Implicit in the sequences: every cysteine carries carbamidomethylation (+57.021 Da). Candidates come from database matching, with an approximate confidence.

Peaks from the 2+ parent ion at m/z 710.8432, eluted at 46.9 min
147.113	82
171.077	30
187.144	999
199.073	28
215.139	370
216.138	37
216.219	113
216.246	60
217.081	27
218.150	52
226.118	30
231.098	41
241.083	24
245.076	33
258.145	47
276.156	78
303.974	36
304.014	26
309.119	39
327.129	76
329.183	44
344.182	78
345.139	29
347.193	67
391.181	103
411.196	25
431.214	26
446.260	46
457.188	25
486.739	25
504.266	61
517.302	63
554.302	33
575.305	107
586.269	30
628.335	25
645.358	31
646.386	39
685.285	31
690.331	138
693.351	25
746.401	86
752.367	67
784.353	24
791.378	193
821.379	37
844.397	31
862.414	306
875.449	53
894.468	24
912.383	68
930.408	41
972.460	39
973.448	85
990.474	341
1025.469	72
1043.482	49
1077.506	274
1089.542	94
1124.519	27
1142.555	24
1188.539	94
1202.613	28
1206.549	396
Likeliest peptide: TIESQATDALDEK
Reliability: very high, 99%
Runners-up: -
Chemical formula: C58H97N15O26
Calculated mass: 1419.6729 Da
Error: -0.8 ppm
Bonds covered: 11 of 12
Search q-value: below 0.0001
Order not fixed by the main ion series: T1-I2
Peak assignments: y_1+ at 147.11, a_2+ at 187.14, int. ES-H2O at 199.07, b_2+ at 215.14, int. ES at 217.08, int. DE at 245.08, y_2-H2O+ at 258.15, y_2+ at 276.16, int. ESQ-H2O at 327.13, b_3+ at 344.18, int. ESQ at 345.14, y_3+ at 391.18, b_4+ at 431.21, y_9-H2O++ at 486.74, y_4+ at 504.27, y_5+ at 575.31, y_6+ at 690.33, y_7+ at 791.38, y_8-H2O+ at 844.40, y_8+ at 862.41, y_9-H2O+ at 972.46, y_9-NH3+ at 973.45, y_9+ at 990.47, y_10+ at 1077.51, y_11-H2O+ at 1188.54, y_11+ at 1206.55
Likely co-fragmented peptide: EESKPQACLVDETQAVEAK/3 at m/z 711.34, with y_2+ at 218.15, y_3+ at 347.19, y_4+ at 446.26, y_5+ at 517.30, y_6+ at 645.36, y_7+ at 746.40, y_8+ at 875.45, b_9+ at 1043.48, y_10+ at 1089.54, b_10+ at 1142.56

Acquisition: Sample species: Bos taurus. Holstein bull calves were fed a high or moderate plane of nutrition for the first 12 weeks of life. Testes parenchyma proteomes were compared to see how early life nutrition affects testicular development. The sample: material: testes parenchyma. Proteolysis: trypsin. Setup: Q Exactive, HCD.